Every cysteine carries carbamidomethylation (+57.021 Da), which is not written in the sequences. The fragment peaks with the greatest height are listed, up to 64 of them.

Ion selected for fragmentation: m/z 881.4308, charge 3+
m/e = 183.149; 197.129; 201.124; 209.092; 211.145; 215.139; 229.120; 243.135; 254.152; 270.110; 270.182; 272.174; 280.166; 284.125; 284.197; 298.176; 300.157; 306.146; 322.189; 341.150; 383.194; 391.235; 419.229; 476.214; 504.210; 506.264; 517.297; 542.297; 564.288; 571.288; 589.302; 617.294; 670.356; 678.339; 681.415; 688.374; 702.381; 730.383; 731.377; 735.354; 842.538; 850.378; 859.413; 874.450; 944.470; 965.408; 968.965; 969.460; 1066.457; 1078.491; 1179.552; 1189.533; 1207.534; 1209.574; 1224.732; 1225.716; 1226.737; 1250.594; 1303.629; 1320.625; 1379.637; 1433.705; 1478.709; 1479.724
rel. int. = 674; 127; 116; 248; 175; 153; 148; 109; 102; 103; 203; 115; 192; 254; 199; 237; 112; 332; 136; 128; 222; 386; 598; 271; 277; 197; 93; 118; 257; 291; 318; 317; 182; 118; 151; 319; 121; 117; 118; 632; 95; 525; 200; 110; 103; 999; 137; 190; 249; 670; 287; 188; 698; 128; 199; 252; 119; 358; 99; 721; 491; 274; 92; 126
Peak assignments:
mz,ion
322.189,y2
564.288,y5
678.339,y6
735.354,y7
850.378,y8
965.408,y9
1078.491,y10
1207.534,y11
1320.625,y12
1433.705,y13
968.965,y18++
209.092,b2
306.146,b3
419.229,b4
506.264,b5
1209.574,b12
1189.533,y11-H2O
589.302,b6-H2O
688.374,b7-H2O
391.235,a4
183.149,int PL-CO
197.129,int VP
201.124,int LS
211.145,int PL
215.139,int LE-CO
229.120,int LD
243.135,int LE
280.166,int PLS-H2O
284.125,int PAD
298.176,int PLS
383.194,int VPAD
504.210,int PADGY
617.294,int PADGYI
969.460,y18++ isotope
First choice: [Gln->pyro-Glu]-QPPLSTVPADGYILELDDGNGGQFR (near certain, 99%)
PTMs: cyclisation to pyroglutamate on the N-terminus | Elemental formula: C117H176N30O40 | Monoisotopic mass: 2641.2660 Da | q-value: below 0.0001 | From protein: E3 ubiquitin-protein ligase TRIM9 (TRIM9, Q9C026) | Protein positions: 464-488 | Species: Homo sapiens | Measured neutral mass: 2641.271 Da | Order not shown by the fragments: Q1-P2, T6-V7, P8-Y12, G21-Q23, F24-R25

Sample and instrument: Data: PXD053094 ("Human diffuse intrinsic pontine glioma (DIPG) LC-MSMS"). Organism: Homo sapiens. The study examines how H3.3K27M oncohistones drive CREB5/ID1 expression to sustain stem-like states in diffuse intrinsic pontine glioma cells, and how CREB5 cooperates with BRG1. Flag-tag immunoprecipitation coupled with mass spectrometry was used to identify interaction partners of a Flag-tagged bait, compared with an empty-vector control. Sample conditions: material: anti-Flag immunoprecipitate from whole-cell lysate; extract: Flag affinity pull-down, SDS-PAGE gel bands. Proteins were proteolysed with trypsin. Instrument used: Q Exactive HF. Fragmentation used: HCD.